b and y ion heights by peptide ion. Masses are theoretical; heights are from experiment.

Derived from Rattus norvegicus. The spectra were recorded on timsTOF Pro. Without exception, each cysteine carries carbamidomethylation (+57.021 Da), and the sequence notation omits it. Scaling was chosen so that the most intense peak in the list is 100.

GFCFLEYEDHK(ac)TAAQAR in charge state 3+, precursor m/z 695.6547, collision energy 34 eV
365.13 41 b3
374.21 36 y3
445.25 21 y4
512.20 66 b4
516.29 32 y5
520.27 48 y9(2+)
584.79 98 y10(2+)
617.34 35 y6
666.32 34 y11(2+)
730.84 39 y12(2+)
787.38 43 y13(2+)
787.44 17 y7
860.92 58 y14(2+)
924.50 30 y8
940.93 100 y15(2+)

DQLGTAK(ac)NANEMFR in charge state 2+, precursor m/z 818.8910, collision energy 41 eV
244.09 53 b2
322.19 90 y2
357.18 60 b3
414.20 55 b4
453.23 62 y3
515.25 42 b5
582.27 54 y4
586.28 80 b6
696.31 49 y5
756.39 47 b7
767.35 94 y6
870.43 20 b8
881.39 96 y7
941.47 54 b9
1051.50 58 y8
1055.51 62 b10
1122.54 100 y9
1184.55 64 b11
1223.58 52 y10
1280.61 22 y11
1393.69 24 y12

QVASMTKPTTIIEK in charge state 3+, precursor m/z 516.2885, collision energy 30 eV
276.16 30 y2
389.24 16 y3
401.24 28 y7(2+)
502.32 26 y4
515.81 17 y9(2+)
517.24 36 b5
581.33 29 y10(2+)
603.37 17 y5
624.85 39 y11(2+)
660.37 100 y12(2+)
704.42 39 y6
746.39 14 b7
801.47 34 y7
929.57 15 y8
1030.61 20 y9
1158.62 3 b11
1161.65 9 y10

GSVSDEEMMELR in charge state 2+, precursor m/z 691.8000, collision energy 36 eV
244.13 27 b3
288.20 36 y2
331.16 26 b4
417.25 39 y3
446.19 15 b5
548.29 41 y4
575.23 34 b6
679.33 51 y5
704.27 21 b7
808.37 19 y6
835.31 6 b8
937.41 49 y7
966.35 16 b9
1052.44 59 y8
1095.40 19 b10
1139.47 100 y9
1238.54 13 y10